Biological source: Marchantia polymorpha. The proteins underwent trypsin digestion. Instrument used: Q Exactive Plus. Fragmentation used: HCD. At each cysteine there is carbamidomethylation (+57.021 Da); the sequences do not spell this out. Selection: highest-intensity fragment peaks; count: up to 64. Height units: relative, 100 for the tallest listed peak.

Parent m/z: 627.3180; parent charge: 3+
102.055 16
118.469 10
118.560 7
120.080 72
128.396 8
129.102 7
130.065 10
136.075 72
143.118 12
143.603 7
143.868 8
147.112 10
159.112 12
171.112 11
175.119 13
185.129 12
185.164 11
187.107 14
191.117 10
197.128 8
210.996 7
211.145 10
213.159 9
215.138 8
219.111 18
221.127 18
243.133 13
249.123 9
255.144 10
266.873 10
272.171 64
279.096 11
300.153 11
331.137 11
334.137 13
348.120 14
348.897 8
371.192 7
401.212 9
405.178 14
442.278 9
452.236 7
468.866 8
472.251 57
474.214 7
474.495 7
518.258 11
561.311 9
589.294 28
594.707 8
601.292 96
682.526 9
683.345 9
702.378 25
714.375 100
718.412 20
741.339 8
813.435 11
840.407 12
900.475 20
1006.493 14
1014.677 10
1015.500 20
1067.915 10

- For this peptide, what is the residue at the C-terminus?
  Residue: arginine (R).

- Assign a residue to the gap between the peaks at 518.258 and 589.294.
  The residue mass of alanine (A) is 71.037, which matches the gap of 71.036.

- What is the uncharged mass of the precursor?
  1878.932 Da [(m/z − 1.00728) × 3].

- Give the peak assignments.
  175.119 is y(1) | 272.171 is y(2) | 401.212 is y(3) | 472.251 is y(4) | 601.292 is y(5) | 714.375 is y(6) | 813.435 is y(7) | 900.475 is y(8) | 1015.500 is y(9) | 219.111 is b(2) | 334.137 is b(3) | 405.178 is b(4) | 518.258 is b(5) | 589.294 is b(6) | 702.378 is b(7) | 255.144 is y(2)-NH3 | 191.117 is a(2) | 159.112 is int SV-CO | 185.129 is int AL | 185.164 is int VL-CO | 187.107 is int SV | 213.159 is int VL | 215.138 is int LE-CO | 243.133 is int LE | 279.096 is int YD | 300.153 is int DAL | 371.192 is int ADAL | 102.055 is imm(E) | 120.080 is imm(F) | 136.075 is imm(Y)

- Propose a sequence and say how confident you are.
  1. FADALALYDSVLEAEPR (almost certain)

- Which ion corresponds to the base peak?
  The identity of the m/z 714.375 peak is y(6): the last 6 residues (LEAEPR), charge 1+.

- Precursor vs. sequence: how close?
  The deviation from the calculated m/z of 627.3194 is -2.2 ppm.

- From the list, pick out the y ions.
  y1, y2, y3, y4, y5, y6, y7, y8 and y9.

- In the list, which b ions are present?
  b2, b3, b4, b5, b6 and b7.